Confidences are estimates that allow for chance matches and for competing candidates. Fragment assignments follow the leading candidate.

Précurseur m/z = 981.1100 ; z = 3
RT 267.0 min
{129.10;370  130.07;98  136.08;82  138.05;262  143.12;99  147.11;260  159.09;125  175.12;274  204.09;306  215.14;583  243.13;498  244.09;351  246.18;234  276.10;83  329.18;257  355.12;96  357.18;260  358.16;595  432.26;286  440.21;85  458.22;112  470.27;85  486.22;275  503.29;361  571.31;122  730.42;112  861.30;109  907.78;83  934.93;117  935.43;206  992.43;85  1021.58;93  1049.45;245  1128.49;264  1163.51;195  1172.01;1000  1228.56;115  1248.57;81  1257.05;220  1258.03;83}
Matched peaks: {"y(1)": 147.11, "y(2)": 246.18, "y(3)": 432.26, "y(4)": 503.29, "y(6)": 730.42, "y(8)": 1021.58, "y(15)^2+": 934.93, "y(16)^2+": 992.43, "y(17)^2+": 1049.45, "y(19)^2+": 1128.49, "y(20)^2+": 1172.01, "y(21)^2+": 1228.56, "y(22)^2+": 1257.05, "b(2)": 243.13, "b(3)": 358.16, "b(5)": 486.22, "y(1)-H2O": 129.10, "y(20)-NH3^2+": 1163.51, "a(2)": 215.14, "a(5)": 458.22, "DAG internal": 244.09, "AGIS internal": 329.18, "DAGI internal": 357.18, "Y immonium": 136.08, "W immonium": 159.09, "y(15)^2+ M+1": 935.43}
Top candidate: LEDAGISGTNDSEDEEEEYKQVAWVK
Match probability: 99%
Other possibilities: none close
Calculated monoisotopic mass: 2940.3149 Da; Mass error: -2.3 ppm; Backbone bonds with an ion: 15 of 25; Protein match: Dynein axonemal heavy chain 1 (DNAH1, Q9P2D7); Location: 2155-2180; Species: Homo sapiens; Neutral mass: 2940.308 Da

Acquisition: The biological material was derived from Homo sapiens. Protease used: trypsin. Note that fragmentation was by HCD.